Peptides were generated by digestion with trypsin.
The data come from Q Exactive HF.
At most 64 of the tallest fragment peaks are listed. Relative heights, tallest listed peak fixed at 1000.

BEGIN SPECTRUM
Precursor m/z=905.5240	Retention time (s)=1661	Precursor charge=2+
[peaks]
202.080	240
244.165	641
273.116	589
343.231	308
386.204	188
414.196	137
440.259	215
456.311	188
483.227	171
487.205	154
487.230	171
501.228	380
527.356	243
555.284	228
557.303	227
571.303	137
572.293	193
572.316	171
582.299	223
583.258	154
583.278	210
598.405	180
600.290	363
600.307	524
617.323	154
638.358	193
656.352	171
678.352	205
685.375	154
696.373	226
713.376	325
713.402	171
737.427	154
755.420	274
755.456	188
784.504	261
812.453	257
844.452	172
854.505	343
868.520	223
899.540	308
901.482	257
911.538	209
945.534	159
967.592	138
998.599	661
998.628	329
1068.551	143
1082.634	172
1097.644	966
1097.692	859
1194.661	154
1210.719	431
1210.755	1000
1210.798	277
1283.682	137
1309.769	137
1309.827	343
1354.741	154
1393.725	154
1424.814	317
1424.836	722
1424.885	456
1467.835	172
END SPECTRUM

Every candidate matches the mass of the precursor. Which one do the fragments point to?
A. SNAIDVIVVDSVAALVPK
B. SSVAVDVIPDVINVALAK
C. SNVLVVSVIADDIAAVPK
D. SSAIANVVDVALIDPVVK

A

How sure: almost certain
Assigned peaks: 244.165: y2; 343.231: y3; 456.311: y4; 527.356: y5; 784.504: y8; 998.599: y10; 1097.644: y11; 1210.755: y12; 1309.827: y13; 1424.836: y14; 202.080: b2; 273.116: b3; 386.204: b4; 501.228: b5; 600.307: b6; 713.376: b7; 812.453: b8; 1283.682: b13; 1354.741: b14; 483.227: b5-H2O; 582.299: b6-H2O; 583.278: b6-NH3; 414.196: internal NAID